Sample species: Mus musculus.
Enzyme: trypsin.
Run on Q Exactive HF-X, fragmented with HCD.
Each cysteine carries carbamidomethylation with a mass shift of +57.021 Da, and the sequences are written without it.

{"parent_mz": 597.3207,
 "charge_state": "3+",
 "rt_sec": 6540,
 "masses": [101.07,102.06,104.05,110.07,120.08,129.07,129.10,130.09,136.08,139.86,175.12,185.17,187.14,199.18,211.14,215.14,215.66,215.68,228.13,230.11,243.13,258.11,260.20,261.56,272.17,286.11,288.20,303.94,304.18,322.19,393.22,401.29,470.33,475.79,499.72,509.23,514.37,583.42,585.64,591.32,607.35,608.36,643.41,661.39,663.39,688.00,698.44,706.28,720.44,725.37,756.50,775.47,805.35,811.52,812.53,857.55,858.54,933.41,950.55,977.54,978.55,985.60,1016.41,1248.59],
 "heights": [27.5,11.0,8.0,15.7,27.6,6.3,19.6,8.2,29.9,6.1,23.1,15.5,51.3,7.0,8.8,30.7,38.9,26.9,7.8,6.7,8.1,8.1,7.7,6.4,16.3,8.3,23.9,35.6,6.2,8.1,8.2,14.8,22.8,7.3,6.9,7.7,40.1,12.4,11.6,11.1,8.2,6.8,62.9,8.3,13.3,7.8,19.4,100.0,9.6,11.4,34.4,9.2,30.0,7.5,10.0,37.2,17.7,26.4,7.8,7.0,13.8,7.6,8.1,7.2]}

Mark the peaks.
imm(Q) (101.07); imm(E) (102.06); imm(F) (120.08); y1+ (175.12); y2+ (288.20); y3+ (401.29); y4+ (514.37); precursor-H2O+++ (591.32); y5+ (643.41); b6+ (706.28); y6+ (756.50); b7+ (805.35); y7+ (857.55); b8+ (933.41); y8+ (985.60)

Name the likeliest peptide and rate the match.
DRFDGDVQTLELLLR (99%)

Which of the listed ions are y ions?
y1, y2, y3, y4, y5, y6, y7 and y8.

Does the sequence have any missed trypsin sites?
Cleavage was missed after R2, for a total of 1.